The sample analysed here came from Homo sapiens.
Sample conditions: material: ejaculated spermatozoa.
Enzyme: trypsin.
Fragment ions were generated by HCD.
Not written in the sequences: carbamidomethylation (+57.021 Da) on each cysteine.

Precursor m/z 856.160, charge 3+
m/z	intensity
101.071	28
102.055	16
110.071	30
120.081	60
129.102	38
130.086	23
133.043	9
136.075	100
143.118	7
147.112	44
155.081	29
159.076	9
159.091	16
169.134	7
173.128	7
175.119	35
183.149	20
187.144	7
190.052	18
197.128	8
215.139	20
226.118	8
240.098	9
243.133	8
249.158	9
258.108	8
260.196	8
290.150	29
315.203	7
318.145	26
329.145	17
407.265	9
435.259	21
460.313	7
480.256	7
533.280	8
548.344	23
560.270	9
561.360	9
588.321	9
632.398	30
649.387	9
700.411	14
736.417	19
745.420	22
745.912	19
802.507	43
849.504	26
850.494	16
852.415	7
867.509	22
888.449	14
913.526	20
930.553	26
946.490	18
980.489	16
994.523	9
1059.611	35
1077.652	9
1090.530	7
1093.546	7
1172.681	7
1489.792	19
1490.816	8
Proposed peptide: EPILLTSLPLPGYLEQGIATSLIK (0.98)
Calculated monoisotopic mass: 2565.4669 Da | Matched intensity: 61% | Cleavages seen: 12 of 23 | Taxon: Homo sapiens | Order taken from the database: E1-L8, P9-L10, P11-Y13, G17-I18
Peak assignments: 101.071 [immonium Q], 102.055 [a1], 129.102 [y1-H2O], 130.086 [y1-NH3], 136.075 [immonium Y], 147.112 [y1], 155.081 [int PG], 187.144 [y3++], 197.128 [int LT-H2O], 215.139 [int LT], 240.098 [int EQ-H2O], 243.133 [int LE], 258.108 [int EQ], 260.196 [y2], 318.145 [int PGY], 435.259 [b4-H2O], 460.313 [y4], 548.344 [b5-H2O], 560.270 [int PGYLE], 561.360 [y5], 632.398 [y6], 649.387 [b6-H2O], 736.417 [b7-H2O], 745.420 [y14++], 802.507 [y8], 849.504 [b8-H2O], 850.494 [y16++], 867.509 [b8], 913.526 [y9-NH3], 930.553 [y9], 1059.611 [y10], 1077.652 [b10], 1172.681 [y11]